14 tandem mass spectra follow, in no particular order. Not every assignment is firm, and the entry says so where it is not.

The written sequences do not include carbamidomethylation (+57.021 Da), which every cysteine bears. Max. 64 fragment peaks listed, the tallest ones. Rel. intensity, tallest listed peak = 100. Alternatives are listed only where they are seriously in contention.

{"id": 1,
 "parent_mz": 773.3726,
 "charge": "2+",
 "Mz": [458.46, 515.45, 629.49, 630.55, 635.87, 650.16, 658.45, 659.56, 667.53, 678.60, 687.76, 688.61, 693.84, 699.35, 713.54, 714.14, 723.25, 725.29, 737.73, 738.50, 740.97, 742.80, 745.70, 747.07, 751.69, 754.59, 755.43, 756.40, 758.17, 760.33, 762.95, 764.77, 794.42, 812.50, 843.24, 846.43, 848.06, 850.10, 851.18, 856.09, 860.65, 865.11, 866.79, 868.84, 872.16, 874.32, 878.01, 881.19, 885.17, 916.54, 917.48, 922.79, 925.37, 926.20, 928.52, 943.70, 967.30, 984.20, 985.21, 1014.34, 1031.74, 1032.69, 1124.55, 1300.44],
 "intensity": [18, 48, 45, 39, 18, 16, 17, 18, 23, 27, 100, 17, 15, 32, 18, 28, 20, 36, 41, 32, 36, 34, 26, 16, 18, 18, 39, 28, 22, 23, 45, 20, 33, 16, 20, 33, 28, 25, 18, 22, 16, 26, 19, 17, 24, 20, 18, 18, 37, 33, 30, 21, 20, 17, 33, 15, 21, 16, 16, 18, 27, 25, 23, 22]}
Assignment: TAGNGLDTSVN(+0.98)GPDVK (prob. 70%); TAGN(+0.98)GLDTSVNGPDVK (prob. 30%)
Localization is not certain.
Source protein: Acid beta-fructofuranosidase 4, vacuolar (BFRUCT4, Q39041)
Fragment ions (top candidate): 458.46 (y4), 515.45 (y5), 629.49 (b7), 687.76 (y14^2), 713.54 (b8-NH3), 723.25 (y15^2), 764.77 (precursor-H2O^2), 916.54 (b10), 1031.74 (b11)

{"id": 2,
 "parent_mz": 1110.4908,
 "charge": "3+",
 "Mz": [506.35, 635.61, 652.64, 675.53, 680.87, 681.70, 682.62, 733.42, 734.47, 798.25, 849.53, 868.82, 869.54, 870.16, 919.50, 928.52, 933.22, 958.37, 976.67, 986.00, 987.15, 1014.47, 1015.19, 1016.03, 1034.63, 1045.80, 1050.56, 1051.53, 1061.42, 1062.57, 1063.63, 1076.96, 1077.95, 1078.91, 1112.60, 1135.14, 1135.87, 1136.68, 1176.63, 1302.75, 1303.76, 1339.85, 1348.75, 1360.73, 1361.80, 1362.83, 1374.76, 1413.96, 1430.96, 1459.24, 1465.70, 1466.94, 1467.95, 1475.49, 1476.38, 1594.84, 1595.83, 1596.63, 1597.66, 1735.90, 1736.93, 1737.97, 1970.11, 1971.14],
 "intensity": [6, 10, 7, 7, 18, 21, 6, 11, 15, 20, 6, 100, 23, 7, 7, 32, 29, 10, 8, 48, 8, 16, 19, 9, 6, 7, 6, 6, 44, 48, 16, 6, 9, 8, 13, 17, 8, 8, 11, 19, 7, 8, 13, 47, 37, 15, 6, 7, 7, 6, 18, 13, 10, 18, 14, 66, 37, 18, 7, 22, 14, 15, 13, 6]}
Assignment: unknown

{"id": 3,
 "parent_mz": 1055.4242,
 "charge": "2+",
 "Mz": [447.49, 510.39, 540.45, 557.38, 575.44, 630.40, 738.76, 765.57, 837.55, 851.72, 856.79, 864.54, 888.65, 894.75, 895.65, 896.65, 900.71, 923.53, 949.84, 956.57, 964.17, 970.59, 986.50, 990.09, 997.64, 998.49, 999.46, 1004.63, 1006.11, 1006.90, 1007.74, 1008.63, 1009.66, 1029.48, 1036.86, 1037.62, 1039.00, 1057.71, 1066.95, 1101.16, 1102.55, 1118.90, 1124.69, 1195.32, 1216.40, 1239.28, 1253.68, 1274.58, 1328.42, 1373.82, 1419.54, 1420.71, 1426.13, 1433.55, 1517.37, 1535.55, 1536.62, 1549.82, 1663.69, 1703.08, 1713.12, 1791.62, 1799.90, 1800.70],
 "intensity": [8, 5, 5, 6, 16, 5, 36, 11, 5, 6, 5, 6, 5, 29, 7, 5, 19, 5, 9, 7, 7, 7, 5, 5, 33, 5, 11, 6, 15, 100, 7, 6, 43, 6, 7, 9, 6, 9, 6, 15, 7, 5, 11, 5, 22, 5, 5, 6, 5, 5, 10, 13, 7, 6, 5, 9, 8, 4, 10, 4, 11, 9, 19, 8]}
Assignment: NPVSYES(+79.97)EDN(+0.98)GVYQQSGR (prob. 95%)
Theoretical neutral mass: 2108.8324 Da
Source protein: Lysine-specific demethylase REF6 (REF6, Q9STM3)
Fragment ions: 447.49 (y4), 557.38 (y5-H2O), 575.44 (y5), 738.76 (y6), 837.55 (y7), 851.72 (y15-H3PO4^2), 888.65 (b8-H3PO4), 894.75 (y8), 895.65 (y8+i), 900.71 (y15^2), 949.84 (y17-H3PO4^2 or y16^2), 986.50 (b8), 1006.90 (precursor-H3PO4^2), 1009.66 (y9), 1124.69 (y10), 1216.40 (b10), 1253.68 (y11), 1274.58 (b12-H3PO4), 1420.71 (y12), 1535.55 (b13), 1536.62 (b13+i), 1549.82 (y13), 1663.69 (b14), 1791.62 (b15), 1799.90 (y15), 1800.70 (y15+i)

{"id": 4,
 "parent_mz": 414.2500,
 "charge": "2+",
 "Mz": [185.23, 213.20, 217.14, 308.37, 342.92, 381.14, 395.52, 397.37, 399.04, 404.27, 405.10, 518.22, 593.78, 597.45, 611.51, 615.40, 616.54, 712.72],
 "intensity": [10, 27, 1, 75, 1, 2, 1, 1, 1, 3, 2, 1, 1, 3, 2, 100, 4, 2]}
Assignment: unknown

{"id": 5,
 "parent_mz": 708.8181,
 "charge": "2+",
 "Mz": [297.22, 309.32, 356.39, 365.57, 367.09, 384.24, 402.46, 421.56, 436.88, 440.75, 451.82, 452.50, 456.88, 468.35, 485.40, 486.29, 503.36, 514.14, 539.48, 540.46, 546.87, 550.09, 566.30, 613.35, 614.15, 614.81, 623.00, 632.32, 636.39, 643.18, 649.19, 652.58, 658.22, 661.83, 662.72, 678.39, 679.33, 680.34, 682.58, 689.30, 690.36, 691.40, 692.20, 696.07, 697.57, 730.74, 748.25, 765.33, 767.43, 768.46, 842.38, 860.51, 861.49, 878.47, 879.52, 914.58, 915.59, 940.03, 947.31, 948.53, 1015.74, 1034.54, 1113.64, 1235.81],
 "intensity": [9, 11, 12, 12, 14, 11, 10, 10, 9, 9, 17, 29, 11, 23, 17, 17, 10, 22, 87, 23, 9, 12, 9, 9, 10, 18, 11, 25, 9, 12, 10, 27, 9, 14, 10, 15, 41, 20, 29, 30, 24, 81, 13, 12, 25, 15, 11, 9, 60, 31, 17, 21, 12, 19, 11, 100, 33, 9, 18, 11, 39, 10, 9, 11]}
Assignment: N(+0.98)GNDTFDISSFAK (prob. 90%); NGN(+0.98)DTFDISSFAK (prob. 5%)
Localization is not certain.
Theoretical neutral mass: 1415.6205 Da
Source protein: Methylthioribose-1-phosphate isomerase (At2g05830, Q9ZUG4)
Fragment ions (top candidate): 365.57 (y3), 384.24 (b4-H2O), 402.46 (b4), 452.50 (y4), 485.40 (b5-H2O), 486.29 (b5-NH3), 503.36 (b5), 539.48 (y5), 540.46 (y5+i), 623.00 (y11^2), 632.32 (b6-H2O), 652.58 (y6), 765.33 (b7), 767.43 (y7), 768.46 (y7+i), 860.51 (b8-H2O), 878.47 (b8), 879.52 (b8+i), 914.58 (y8), 915.59 (y8+i), 1015.74 (y9), 1034.54 (b10-H2O), 1113.64 (y10-NH3)

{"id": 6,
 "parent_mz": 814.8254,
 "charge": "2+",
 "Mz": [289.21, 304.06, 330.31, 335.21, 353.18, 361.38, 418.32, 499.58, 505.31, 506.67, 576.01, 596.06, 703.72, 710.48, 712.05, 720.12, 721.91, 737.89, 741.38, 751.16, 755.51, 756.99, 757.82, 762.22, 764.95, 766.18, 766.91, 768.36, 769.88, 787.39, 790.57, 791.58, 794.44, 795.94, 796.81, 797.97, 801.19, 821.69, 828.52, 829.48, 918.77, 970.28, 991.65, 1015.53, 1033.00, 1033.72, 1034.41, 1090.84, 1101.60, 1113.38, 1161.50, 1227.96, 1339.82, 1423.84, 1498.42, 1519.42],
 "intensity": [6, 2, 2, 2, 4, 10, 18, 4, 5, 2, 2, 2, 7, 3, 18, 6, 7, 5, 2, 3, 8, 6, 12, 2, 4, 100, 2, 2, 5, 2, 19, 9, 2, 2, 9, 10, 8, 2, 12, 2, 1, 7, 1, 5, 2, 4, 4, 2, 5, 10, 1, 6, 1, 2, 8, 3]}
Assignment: AS(+79.97)LDEN(+0.98)QSPTSGGER (prob. 45%); AS(+79.97)LDENQ(+0.98)SPTSGGER (prob. 35%); ASLDEN(+0.98)QS(+79.97)PTSGGER (prob. 15%)
Localization is not certain.
Fragment ions (top candidate): 361.38 (y3), 418.32 (y4), 505.31 (y5), 741.38 (b7-H3PO4), 766.18 (precursor-H3PO4^2), 790.57 (y8), 791.58 (y8+i), 828.52 (b8-H3PO4), 829.48 (b8-H3PO4+i), 1015.53 (y10-H2O), 1033.72 (y10)

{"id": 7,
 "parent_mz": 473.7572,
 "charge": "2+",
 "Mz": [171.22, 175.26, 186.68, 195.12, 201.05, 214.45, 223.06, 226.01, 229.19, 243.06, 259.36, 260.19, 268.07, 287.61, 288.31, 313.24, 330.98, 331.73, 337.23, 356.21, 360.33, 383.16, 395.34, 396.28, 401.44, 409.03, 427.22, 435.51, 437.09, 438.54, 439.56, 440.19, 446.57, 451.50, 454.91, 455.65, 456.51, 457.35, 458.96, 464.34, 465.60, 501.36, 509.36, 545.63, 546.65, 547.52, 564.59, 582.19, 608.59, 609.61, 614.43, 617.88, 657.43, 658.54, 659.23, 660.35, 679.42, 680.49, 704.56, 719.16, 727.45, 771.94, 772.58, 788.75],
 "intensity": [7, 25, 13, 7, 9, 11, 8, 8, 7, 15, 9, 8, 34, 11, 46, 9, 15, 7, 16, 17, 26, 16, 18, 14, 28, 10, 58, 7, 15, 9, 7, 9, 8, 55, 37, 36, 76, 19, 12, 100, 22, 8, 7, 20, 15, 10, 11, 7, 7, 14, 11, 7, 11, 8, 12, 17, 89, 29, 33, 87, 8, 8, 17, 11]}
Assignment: unidentified

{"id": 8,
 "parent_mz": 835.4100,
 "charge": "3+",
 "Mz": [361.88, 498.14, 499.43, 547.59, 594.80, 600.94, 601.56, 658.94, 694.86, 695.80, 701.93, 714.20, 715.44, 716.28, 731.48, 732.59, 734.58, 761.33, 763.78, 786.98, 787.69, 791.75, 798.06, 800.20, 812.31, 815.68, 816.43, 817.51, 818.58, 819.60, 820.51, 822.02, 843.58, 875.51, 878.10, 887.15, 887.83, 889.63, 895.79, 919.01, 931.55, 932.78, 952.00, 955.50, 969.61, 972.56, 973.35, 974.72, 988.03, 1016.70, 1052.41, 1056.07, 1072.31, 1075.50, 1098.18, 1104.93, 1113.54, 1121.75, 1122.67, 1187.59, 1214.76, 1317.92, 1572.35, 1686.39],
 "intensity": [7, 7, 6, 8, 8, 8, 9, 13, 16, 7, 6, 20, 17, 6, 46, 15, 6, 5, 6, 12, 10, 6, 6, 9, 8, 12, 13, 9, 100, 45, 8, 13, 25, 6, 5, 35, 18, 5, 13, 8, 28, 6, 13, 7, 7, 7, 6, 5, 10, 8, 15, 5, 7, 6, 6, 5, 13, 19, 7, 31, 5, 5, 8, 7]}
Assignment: DDGLAEICSLLEQQISPSSVVDK via the M+1 peak (prob. 75%); DDGLAEICSLLEQQ(+0.98)ISPSSVVDK (prob. 5%); DDGLAEICSLLEQ(+0.98)QISPSSVVDK (prob. 5%)
Source protein: Transportin-1 (TRN1, Q8H0U4)
Fragment ions (top candidate): 658.94 (y12^2 or b12^2), 714.20 (b7 or b13-H2O^2), 731.48 (y7), 732.59 (y7+i), 786.98 (b14^2), 815.68 (y15^2), 818.58 (y8), 819.60 (y8+i), 843.58 (b15^2), 878.10 (b16-H2O^2), 887.15 (b16^2), 895.79 (y16^2), 931.55 (y9), 952.00 (y17^2), 1016.70 (y18^2), 1052.41 (y19^2), 1072.31 (b20^2), 1121.75 (b21^2), 1187.59 (y11 or b11)

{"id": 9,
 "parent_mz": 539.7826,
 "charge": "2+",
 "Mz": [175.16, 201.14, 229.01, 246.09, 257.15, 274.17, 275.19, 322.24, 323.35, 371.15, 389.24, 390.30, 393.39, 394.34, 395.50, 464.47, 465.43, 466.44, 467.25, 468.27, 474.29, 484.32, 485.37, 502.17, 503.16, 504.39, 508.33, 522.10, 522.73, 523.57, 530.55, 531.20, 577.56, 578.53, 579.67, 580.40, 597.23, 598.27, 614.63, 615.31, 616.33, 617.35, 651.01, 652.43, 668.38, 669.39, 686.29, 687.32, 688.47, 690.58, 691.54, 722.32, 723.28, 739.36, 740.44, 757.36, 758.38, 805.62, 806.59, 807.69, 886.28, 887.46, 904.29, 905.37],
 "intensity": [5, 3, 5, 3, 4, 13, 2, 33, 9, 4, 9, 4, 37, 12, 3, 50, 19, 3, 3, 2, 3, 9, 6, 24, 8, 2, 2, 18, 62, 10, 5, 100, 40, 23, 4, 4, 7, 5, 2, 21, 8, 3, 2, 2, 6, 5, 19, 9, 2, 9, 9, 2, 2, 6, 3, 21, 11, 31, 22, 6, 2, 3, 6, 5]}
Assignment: LN(+0.98)KSLEAM(+15.99)R (prob. 98%)
Theoretical neutral mass: 1077.5488 Da
Fragment ions: 175.16 (y1), 201.14 (a2), 229.01 (b2), 322.24 (y2), 393.39 (y3), 394.34 (y3+i), 522.10 (y4), 531.20 (precursor-H2O^2), 668.38 (b6-H2O), 686.29 (b6), 687.32 (b6+i), 722.32 (y6), 739.36 (b7-H2O), 757.36 (b7), 758.38 (b7+i), 887.46 (b8-NH3)

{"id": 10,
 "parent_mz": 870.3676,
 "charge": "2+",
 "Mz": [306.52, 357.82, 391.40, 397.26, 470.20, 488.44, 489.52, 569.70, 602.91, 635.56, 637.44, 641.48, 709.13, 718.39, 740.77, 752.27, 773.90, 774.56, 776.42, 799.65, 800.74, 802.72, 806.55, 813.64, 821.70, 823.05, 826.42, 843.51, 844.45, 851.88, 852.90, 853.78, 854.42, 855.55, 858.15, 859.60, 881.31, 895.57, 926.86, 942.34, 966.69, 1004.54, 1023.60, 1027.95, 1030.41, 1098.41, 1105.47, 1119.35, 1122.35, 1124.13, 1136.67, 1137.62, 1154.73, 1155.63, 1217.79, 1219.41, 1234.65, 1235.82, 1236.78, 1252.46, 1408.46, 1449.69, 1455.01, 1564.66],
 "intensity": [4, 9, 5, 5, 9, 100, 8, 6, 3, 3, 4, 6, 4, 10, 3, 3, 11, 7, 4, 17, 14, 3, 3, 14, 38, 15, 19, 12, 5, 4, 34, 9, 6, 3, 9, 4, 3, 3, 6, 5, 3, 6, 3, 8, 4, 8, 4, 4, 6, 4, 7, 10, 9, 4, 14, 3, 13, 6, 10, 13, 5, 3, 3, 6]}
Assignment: NGNSNQ(+0.98)TGS(+79.97)PTLPSER (prob. 90%)
Theoretical neutral mass: 1738.7159 Da
Source protein: Double-stranded RNA-binding protein 4 (DBR4, Q8H1D4)
Fragment ions: 391.40 (y3), 470.20 (b5-NH3), 488.44 (y4), 489.52 (y4+i), 635.56 (y12-H3PO4^2), 774.56 (b8), 799.65 (y7), 813.64 (y15^2), 821.70 (precursor-H3PO4^2), 843.51 (b9-H3PO4), 844.45 (b9-H3PO4+i), 966.69 (y8), 1023.60 (y9), 1154.73 (b12-H3PO4), 1234.65 (b12-H2O), 1236.78 (y11-NH3), 1252.46 (b12)

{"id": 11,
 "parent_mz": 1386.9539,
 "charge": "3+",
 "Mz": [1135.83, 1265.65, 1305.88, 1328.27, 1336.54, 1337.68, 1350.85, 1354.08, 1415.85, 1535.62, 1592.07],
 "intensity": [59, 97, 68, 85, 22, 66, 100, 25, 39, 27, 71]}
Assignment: unidentified

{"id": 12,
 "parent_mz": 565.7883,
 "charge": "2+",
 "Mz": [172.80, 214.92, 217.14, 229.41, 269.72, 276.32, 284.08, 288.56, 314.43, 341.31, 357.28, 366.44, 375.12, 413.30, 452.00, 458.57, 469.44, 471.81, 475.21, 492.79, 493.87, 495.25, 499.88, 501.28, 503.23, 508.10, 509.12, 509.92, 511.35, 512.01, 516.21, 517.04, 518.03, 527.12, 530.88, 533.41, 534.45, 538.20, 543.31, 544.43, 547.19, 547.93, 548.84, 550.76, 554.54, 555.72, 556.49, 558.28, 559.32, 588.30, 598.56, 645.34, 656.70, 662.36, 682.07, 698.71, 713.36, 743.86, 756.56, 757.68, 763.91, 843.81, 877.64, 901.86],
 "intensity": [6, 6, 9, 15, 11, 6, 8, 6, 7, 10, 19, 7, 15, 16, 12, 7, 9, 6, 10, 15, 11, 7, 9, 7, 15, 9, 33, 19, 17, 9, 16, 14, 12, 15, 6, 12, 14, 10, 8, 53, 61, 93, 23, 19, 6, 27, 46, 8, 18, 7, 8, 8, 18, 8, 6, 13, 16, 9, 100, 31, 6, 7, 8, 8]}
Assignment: none found

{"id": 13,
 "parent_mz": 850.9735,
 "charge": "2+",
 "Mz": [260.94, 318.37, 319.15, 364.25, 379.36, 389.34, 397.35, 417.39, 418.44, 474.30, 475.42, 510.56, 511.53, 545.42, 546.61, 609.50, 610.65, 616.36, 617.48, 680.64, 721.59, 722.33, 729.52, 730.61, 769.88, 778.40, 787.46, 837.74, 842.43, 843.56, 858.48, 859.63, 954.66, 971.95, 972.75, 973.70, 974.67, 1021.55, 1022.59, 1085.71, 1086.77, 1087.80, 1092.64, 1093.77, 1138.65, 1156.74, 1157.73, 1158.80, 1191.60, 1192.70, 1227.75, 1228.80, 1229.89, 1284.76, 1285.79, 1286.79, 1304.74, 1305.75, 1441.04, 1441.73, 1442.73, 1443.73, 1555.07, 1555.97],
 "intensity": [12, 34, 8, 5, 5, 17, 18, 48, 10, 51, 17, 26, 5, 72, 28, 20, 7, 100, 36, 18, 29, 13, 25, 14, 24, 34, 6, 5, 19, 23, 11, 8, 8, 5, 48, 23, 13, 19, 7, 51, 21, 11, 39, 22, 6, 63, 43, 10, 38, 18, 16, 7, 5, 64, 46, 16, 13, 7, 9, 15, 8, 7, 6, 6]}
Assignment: unassigned

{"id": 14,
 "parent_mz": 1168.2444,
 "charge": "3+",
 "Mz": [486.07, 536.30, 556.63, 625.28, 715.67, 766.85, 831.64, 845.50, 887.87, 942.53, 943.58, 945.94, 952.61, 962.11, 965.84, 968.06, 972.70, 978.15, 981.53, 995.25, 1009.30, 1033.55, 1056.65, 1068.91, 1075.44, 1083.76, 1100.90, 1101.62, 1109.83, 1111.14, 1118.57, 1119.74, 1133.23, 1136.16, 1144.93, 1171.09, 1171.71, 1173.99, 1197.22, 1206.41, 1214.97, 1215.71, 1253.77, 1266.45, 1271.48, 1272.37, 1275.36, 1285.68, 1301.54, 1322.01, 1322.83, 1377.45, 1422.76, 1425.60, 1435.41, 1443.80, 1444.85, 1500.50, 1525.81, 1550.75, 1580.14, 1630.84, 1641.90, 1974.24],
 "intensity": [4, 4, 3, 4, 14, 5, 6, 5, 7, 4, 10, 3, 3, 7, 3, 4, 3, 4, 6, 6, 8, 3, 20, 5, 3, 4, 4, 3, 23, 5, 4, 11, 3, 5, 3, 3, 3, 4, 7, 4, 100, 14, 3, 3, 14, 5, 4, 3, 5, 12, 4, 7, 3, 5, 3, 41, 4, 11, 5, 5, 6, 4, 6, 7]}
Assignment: not identified

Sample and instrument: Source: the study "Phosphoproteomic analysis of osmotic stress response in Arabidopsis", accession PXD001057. Derived from Arabidopsis thaliana. MS/MS acquired on LTQ Orbitrap. Low-resolution MS/MS; allow 0.5 m/z on fragment masses.